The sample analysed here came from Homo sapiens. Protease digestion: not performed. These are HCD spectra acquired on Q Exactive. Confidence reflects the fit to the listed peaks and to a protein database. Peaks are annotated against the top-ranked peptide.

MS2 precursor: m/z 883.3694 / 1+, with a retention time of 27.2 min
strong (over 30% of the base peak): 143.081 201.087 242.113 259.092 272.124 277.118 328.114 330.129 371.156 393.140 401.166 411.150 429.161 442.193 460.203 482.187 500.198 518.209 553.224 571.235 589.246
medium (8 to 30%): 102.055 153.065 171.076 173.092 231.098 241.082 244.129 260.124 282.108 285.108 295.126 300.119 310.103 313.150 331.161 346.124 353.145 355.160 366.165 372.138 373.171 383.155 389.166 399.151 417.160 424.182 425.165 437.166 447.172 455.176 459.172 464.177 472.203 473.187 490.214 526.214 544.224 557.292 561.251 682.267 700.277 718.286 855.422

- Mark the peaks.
  295.126 y2 +EF, 366.165 y3 +A, 259.092 b2 +EE, 346.124 b3 +S, 447.172 b4 +T, 518.209 b5 +A, 589.246 b6 +A, 718.286 b7 +E, 277.118 y2-H2O, 429.161 b4-H2O, 500.198 b5-H2O, 571.235 b6-H2O, 700.277 b7-H2O, 102.055 a1, 231.098 a2, 490.214 a5, 561.251 a6, 242.113 int STA-H2O, 244.129 int TAA, 260.124 int STA, 272.124 int AAE, 331.161 int STAA, 373.171 int TAAE, 389.166 int ESTA

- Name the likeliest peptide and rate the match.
  - EESTAAEF 99%

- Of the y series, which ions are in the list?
  y2 and y3.

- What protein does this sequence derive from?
  Stromal interaction molecule 1 (STIM1, Q13586), residues 41 to 48.